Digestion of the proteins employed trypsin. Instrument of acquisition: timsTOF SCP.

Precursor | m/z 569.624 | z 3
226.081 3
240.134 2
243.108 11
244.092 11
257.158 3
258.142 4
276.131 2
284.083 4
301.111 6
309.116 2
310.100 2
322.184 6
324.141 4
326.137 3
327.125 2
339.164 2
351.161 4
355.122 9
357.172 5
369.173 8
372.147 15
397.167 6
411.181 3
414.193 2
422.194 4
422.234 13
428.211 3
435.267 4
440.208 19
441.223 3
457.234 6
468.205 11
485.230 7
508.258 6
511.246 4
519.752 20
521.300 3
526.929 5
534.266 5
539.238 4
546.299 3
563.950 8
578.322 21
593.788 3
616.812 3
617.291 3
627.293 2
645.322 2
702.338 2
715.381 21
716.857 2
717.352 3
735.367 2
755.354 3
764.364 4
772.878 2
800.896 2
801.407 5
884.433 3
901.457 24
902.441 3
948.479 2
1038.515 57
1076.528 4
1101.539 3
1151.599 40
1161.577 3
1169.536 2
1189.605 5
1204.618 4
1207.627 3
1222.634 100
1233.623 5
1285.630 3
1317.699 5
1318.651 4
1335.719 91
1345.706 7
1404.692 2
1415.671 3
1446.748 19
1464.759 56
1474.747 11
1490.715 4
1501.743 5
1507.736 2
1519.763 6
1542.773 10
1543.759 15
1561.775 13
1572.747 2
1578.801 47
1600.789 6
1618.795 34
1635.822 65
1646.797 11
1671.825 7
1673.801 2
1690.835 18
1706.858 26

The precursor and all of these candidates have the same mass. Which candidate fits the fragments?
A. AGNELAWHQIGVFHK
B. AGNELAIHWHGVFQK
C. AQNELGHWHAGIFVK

Choice B (AGNELAIHWHGVFQK). The counts of b and y ions that match are 10 for A, 18 for B and 2 for C.

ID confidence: 0.99
Ions assigned: 226.081 [b3-NH3] | 243.108 [b3] | 244.092 [int(NE)] | 257.158 [y2-H2O] | 258.142 [y2-NH3] | 276.131 [int(FQ)] | 301.111 [int(GNE)] | 322.184 [int(AIH)] | 324.141 [int(HW)] | 339.164 [int(NEL-H2O)] | 355.122 [b4-NH3] | 357.172 [int(NEL)] | 372.147 [b4] | 414.193 [int(GNEL)] | 422.234 [y3] | 428.211 [int(NELA)] | 435.267 [int(LAIH)] | 441.223 [int(HGVF)] | 457.234 [a5] | 468.205 [b5-NH3] | 485.230 [b5] | 508.258 [int(AIHW)] | 511.246 [y8-NH3 2+] | 521.300 [y4] | 539.238 [b6-NH3] | 563.950 [parent-NH3 3+] | 578.322 [y5] | 593.788 [b11 2+] | 715.381 [y6] | 716.857 [b13 2+] | 717.352 [b13 2+ isotope] | 884.433 [y7-NH3] | 901.457 [y7] | 1038.515 [y8] | 1151.599 [y9] | 1169.536 [b11-NH3] | 1222.634 [y10] | 1285.630 [b12] | 1335.719 [y11] | 1415.671 [b13-NH3] | 1446.748 [y12-H2O] | 1464.759 [y12] | 1561.775 [y13-NH3] | 1578.801 [y13] | 1618.795 [y14-NH3] | 1635.822 [y14] | 1706.858 [parent]